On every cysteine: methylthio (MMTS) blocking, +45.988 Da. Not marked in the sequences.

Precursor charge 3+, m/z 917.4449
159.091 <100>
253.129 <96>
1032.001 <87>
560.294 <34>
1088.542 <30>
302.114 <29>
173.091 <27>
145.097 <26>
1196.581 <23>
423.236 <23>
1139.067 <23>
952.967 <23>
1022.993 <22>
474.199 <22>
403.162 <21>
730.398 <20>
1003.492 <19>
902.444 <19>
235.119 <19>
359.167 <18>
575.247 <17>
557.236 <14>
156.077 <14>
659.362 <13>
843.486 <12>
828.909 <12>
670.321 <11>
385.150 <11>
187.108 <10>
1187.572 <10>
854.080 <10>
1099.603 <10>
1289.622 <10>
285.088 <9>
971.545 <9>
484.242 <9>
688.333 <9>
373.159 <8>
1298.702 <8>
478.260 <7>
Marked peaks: 156.077 = y1 | 253.129 = y2 | 423.236 = y4 | 560.294 = y5 | 659.362 = y6 | 730.398 = y7 | 843.486 = y8 | 971.545 = y9 | 1099.603 = y10 | 1298.702 = y12 | 828.909 = y15++ | 902.444 = y16++ | 952.967 = y17++ | 1003.492 = y18++ | 1032.001 = y19++ | 1088.542 = y20++ | 1139.067 = y21++ | 1196.581 = y22++ | 1289.622 = y23++ | 173.091 = b2 | 474.199 = b4 | 575.247 = b5 | 688.333 = b6 | 235.119 = y2-H2O | 1022.993 = y19-H2O++ | 1187.572 = y22-H2O++ | 557.236 = b5-H2O | 670.321 = b6-H2O | 145.097 = a2 | 302.114 = int WD | 385.150 = int WDT-H2O | 403.162 = int WDT | 159.091 = immonium W
Sequences that fit:
1) TAWDTLGTTFNDEAQQQLAVHGLPH 0.99
Modified residues: none; Mass error: +1.2 ppm; Share of listed intensity explained: 92%; Bonds covered: 19 of 24; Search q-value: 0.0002; Source protein: GLOBIN domain-containing protein (HPBE_LOCUS7986, A0A183FL83); Protein positions: 123-147; Observed mass: 2749.313 Da; Order not fixed by the main ion series: T1-A2, N11-E13, A14-Q15, G22-L23

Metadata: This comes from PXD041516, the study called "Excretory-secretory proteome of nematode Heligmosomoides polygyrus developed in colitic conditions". Sampled organism(s): Heligmosomoides polygyrus bakeri. The study compares the excretory-secretory proteins of Heligmosomoides polygyrus bakeri fourth-stage larvae, males and females, that developed in mice with dextran sulphate sodium-induced colitis or in untreated control mice. Larvae were collected six days after infection, cultured by sex, and their secreted proteins identified by LC-MS/MS. Sample details: material: excretory-secretory products; time: L4 stage (6 days post infection). Proteolysis: trypsin. The peptides were measured on LTQ Orbitrap Elite.